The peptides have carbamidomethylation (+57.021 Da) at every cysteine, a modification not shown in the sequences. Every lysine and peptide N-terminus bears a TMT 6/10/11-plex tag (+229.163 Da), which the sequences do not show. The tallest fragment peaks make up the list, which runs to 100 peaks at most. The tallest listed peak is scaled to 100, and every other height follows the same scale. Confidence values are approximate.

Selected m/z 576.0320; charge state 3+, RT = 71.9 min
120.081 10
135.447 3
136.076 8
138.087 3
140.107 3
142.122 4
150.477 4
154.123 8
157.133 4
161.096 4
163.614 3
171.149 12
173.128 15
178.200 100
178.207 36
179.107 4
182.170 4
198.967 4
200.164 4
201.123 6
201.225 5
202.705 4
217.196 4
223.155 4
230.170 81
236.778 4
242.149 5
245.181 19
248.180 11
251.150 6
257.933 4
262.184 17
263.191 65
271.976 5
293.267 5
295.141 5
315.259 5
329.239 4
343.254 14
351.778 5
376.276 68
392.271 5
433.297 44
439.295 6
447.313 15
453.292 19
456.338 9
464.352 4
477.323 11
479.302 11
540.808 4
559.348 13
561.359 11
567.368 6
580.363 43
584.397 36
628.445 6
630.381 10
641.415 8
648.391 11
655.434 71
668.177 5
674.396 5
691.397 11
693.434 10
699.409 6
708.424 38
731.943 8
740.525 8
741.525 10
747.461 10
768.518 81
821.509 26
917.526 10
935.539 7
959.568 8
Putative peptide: ILQALHLQFGK
Est. probability: 99%
PTMs: only the fixed ones | Molecular formula: C76[13C]8H138N18[15N]2O18 | Precursor error: +2.0 ppm | Cleavages seen: 10 of 10 | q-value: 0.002 | Protein's organism: Mus musculus | Observed mass: 1725.074 Da
Peak annotations:
mz,ion
120.081,Imm-F
223.155,int LH-CO
230.170,intact tag
242.149,int LQ
251.150,int LH
315.259,a1
343.254,b1
376.276,y1
433.297,y2
453.292,b6^2
456.338,b2
567.368,b3-NH3
580.363,y3
584.397,b3
655.434,b4
691.397,y4-NH3
708.424,y4
740.525,a5
768.518,b5
821.509,y5

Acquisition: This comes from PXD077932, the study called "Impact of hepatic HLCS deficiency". Sample organism: Mus musculus. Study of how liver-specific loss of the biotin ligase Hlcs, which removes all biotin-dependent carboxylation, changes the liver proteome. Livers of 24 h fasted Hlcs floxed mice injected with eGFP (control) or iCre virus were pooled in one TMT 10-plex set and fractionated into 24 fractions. Recorded for this sample: run type: fraction series; material: liver; genotype: Hlcs floxed; time: 24 h fasted; tmt mix: eGFP-injected control and iCre-injected Hlcs liver knockout; fraction: 23. Protease: trypsin. MS2 spectra: HCD, acquired on Orbitrap Fusion Lumos.